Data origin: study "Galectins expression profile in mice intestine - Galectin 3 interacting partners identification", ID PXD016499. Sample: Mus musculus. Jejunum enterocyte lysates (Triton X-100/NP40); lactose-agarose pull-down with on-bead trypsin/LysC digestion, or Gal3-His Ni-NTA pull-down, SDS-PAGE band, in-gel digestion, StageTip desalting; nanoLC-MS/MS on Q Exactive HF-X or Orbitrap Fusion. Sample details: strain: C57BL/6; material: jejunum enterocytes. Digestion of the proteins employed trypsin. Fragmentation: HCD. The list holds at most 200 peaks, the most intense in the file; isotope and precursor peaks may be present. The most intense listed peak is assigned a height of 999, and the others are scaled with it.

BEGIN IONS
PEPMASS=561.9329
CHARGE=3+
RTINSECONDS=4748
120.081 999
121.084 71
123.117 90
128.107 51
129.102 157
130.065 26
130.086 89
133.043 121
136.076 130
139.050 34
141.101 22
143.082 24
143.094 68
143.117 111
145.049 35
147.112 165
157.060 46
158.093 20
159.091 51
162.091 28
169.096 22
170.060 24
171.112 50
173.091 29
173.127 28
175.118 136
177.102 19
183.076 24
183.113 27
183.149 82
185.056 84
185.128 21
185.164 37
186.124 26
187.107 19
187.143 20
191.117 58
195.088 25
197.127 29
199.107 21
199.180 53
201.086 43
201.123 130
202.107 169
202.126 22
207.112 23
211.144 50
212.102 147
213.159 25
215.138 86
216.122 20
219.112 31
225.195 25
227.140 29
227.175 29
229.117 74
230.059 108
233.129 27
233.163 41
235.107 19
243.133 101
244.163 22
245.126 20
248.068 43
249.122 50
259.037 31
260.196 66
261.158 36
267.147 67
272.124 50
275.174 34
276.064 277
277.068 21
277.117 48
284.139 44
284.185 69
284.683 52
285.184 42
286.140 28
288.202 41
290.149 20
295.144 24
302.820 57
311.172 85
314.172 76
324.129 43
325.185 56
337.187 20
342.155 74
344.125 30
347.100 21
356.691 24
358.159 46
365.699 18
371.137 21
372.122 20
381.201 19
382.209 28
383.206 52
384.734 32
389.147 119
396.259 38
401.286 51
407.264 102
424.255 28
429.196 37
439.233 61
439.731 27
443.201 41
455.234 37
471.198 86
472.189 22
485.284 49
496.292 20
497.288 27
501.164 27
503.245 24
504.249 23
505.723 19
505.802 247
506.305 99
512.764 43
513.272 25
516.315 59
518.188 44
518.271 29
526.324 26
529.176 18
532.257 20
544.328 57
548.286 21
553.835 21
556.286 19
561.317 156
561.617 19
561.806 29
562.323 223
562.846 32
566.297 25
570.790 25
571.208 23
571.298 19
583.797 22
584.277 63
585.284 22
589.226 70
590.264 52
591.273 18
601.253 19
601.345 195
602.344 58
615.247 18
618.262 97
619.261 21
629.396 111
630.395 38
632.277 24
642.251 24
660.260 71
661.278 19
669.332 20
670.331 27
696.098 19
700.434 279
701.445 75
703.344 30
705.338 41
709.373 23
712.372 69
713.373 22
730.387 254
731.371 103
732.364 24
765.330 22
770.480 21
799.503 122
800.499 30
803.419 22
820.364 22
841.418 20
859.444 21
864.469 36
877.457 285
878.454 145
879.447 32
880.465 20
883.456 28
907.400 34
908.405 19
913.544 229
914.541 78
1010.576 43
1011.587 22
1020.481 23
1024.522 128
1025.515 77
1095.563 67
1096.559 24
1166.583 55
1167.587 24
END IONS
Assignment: C[Carbamidomethyl]DLEAAFFEGHFLK - 0.99
Modified residues: carbamidomethylation on C1
Chemical formula: C78H110N18O22S
Monoisotopic mass: 1682.7763 Da
Precursor error: +0.4 ppm
Matched intensity: 37%
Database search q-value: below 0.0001
Source protein: FHF complex subunit HOOK interacting protein 2A (Fhip2a, Q8CDM8)
Position in protein: 623-636
Matched peaks: [(120.08, "imm(F)"), (121.08, "imm(F)+i"), (129.10, "y1-18"), (130.09, "y1-17"), (133.04, "a1"), (147.11, "y1"), (248.07, "a2"), (260.20, "y2"), (272.12, "int EAA"), (276.06, "b2"), (277.07, "b2+i"), (290.15, "int AAF"), (314.17, "int LEA"), (324.13, "int EGH"), (342.16, "int GHF"), (356.69, "y6-18^2"), (358.16, "int DLE"), (365.70, "y6^2"), (371.14, "b3-18"), (389.15, "b3"), (407.26, "y3"), (429.20, "int DLEA"), (439.23, "y7^2"), (439.73, "y7^2+i"), (471.20, "int FEGH"), (512.76, "y8^2"), (518.19, "b4"), (544.33, "y4"), (548.29, "y9^2"), (583.80, "y10^2"), (589.23, "b5"), (601.35, "y5"), (602.34, "y5+i"), (642.25, "b6-18"), (660.26, "b6"), (712.37, "y6-18"), (713.37, "y6-18+i"), (730.39, "y6"), (859.44, "y7-18"), (877.46, "y7"), (878.45, "y7+i"), (1024.52, "y8"), (1095.56, "y9"), (1096.56, "y9+i")]
Probable second peptide in the scan: LPNVALDLLR (2+, m/z 562.35): y1 175.12, b2 211.14, y2 288.20, b3 325.19, y3 401.29, b4 424.26, y4 516.32, y5 629.40, y6 700.43, y7 799.50, y8 913.54